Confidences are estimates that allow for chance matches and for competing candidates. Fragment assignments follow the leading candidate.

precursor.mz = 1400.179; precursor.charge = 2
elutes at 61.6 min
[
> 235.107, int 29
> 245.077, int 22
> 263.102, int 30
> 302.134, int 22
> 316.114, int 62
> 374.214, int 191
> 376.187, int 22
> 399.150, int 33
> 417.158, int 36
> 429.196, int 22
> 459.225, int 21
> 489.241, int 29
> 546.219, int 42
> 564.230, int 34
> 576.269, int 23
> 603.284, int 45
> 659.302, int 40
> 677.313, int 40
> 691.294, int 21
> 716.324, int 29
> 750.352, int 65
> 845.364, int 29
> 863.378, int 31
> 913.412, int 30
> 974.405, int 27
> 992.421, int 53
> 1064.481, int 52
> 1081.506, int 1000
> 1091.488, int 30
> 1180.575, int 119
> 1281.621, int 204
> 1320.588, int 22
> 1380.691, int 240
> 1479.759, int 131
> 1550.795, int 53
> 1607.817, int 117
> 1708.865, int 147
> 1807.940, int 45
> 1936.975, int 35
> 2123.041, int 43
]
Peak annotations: y3 +AQR at 374.214 | y4 +D at 489.241 | y5 +N at 603.284 | y6 +F at 750.352 | y7 +Y at 913.412 | y9 +PA at 1081.506 | y10 +V at 1180.575 | y11 +T at 1281.621 | y12 +V at 1380.691 | y13 +V at 1479.759 | y14 +A at 1550.795 | y15 +G at 1607.817 | y16 +T at 1708.865 | y17 +V at 1807.940 | y18 +E at 1936.975 | y20 +GE at 2123.041 | b3 +TAE at 302.134 | b4 +D at 417.158 | b5 +F at 564.230 | b6 +L at 677.313 | b8 +GE at 863.378 | b9 +E at 992.421 | b10 +V at 1091.488 | b13 +TGA at 1320.588 | y9-NH3 at 1064.481 | b4-H2O at 399.150 | b5-H2O at 546.219 | b6-H2O at 659.302 | b7-H2O at 716.324 | b8-H2O at 845.364 | b9-H2O at 974.405 | int. AY at 235.107 | int. ED at 245.077 | int. DF at 263.102 | int. AED at 316.114 | int. DFL at 376.187 | int. LGEE at 429.196
Hits:
- TAEDFLGEEVTGAVVTVPAYFNDAQR, 99%
Modified residues: none
Bonds covered: 19 of 25
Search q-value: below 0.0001
Protein: Chaperone protein DnaK (dnaK, B6EKA1)
Organism: Aliivibrio salmonicida
Residues whose order the peaks leave open: T1-E3, G7-E8, P18-A19, A24-R26

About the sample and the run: Species of origin: Aliivibrio salmonicida LFI1238. Sample conditions: strain: LFI1238; medium: minimal medium with 1% beta-chitin as sole carbon source; time: mid-exponential phase. The proteins were cleaved with trypsin. Measured on Q Exactive (HCD).